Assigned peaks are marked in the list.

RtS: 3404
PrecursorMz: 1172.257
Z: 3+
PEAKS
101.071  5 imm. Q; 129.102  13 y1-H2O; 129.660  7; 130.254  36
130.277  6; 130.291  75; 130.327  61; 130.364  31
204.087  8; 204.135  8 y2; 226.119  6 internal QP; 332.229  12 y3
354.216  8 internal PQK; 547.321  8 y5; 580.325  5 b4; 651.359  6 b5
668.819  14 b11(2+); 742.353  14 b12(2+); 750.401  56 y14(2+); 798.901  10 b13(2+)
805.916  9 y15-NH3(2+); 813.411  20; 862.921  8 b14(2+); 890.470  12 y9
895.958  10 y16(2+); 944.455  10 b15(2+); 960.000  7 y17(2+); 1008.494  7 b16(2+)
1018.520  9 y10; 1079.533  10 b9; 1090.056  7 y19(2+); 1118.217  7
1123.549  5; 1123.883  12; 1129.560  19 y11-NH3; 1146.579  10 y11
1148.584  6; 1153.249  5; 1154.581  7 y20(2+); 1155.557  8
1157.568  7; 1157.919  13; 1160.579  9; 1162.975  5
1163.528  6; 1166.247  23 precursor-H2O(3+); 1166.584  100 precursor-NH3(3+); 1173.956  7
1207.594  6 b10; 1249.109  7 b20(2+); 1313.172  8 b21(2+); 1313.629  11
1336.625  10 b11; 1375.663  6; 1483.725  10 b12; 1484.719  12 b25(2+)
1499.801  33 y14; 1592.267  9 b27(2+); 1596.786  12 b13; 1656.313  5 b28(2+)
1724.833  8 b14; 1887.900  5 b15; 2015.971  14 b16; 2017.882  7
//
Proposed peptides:
1. RFYLAGNQEQEFLQYQPQKQQGGTQSQKGK (confidence 99%)
Modifications: none
Chemical formula: C154H236N46O49
Matched intensity: 61%
Backbone bonds with an ion: 16 of 29
Precursor neutral mass: 3513.749 Da

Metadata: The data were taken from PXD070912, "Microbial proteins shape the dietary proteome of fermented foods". Sample details: material: tempeh; extract: SDS lysate, S-Trap tryptic peptides. Protein digestion was performed with trypsin. Mass spectrometer: Orbitrap Exploris 480. Fragmentation method: HCD.